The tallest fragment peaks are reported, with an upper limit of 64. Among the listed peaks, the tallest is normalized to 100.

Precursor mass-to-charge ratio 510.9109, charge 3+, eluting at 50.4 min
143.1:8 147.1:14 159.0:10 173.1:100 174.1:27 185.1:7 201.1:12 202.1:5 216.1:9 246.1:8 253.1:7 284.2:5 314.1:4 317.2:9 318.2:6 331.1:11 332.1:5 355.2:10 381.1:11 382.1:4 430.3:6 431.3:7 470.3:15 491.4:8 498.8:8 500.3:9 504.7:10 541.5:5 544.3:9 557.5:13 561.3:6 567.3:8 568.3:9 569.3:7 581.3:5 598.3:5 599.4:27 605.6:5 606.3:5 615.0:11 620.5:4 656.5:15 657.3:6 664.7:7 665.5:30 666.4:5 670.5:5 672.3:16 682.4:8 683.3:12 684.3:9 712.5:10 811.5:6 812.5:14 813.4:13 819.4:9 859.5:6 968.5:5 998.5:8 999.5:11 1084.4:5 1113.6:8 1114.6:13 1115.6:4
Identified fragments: 185.1 -> y1+ +R[+10.0083], 284.2 -> y2+ +V, 355.2 -> y3+ +A, 470.3 -> y4+ +D, 599.4 -> y5+ +E, 712.5 -> y6+ +L, 859.5 -> y7+ +F, 430.3 -> y7++, 253.1 -> b2+ +DH, 381.1 -> b3+ +Q, 544.3 -> b4+ +Y, 672.3 -> b5+ +Q, 819.4 -> b6+ +F, 581.3 -> y5-H2O+
Plausible peptides:
1) DHQYQFLEDAVR[+10.0083], very strong, 99%
Mods: a heavy SILAC label on R12 | Calculated monoisotopic mass: 1529.7138 Da | Explained intensity: 21% | Species: Homo sapiens | Observed mass: 1529.711 Da | Order not fixed by the main ion series: D1-H2

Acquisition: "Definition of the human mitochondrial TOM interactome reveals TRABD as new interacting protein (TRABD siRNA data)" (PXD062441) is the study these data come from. The sample was prepared from Homo sapiens. Sample details: strain: HEK293 Flp-In T-REx; material: whole cell lysate; medium: SILAC DMEM high glucose with 10% dialyzed FBS; time: 72 h after siRNA transfection; silac mix: TRABD siRNA versus non-targeting siRNA. Enzyme used for proteolysis: trypsin. For these measurements the instrument was Orbitrap Ascend and fragmentation was done by HCD. Fragment masses are of low resolution, good to about 0.5 m/z.